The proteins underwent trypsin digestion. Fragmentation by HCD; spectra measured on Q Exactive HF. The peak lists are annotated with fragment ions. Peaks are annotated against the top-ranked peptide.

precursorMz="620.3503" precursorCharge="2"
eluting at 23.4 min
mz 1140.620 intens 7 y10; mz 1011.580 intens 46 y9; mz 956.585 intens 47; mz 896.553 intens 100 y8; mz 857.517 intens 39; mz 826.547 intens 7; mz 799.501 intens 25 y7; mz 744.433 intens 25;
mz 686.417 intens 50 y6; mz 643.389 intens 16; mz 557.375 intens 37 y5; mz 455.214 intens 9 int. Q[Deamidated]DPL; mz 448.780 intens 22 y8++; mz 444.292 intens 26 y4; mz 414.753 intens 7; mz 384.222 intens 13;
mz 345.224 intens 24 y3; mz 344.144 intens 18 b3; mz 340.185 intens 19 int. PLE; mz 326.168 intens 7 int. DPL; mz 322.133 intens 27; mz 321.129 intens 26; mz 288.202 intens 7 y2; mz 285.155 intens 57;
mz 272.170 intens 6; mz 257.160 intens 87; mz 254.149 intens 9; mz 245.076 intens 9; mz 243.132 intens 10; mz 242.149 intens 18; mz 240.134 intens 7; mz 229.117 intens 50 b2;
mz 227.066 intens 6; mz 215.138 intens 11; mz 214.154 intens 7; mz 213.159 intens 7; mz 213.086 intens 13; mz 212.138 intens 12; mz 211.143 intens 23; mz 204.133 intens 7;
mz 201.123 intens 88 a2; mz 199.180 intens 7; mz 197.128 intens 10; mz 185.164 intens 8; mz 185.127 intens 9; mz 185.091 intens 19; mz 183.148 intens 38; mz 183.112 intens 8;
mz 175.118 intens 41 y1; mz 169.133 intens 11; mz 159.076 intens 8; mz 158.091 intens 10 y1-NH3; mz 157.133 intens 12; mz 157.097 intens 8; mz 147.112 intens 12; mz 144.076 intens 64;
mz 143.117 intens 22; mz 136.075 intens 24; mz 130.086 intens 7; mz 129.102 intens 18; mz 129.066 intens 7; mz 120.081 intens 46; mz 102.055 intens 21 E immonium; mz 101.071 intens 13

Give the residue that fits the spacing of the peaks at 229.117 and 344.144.
Subtraction gives 115.027, which matches the residue mass of aspartate (D) (115.027).

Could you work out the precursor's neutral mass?
Applying (m/z − 1.00728) × 2 yields 1238.686 Da.

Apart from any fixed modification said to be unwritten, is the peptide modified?
Yes. Modification(s): deamidation on Q2.

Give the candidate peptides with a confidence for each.
VQ[Deamidated]DPLEIVGLR
Chance of being right: 0.99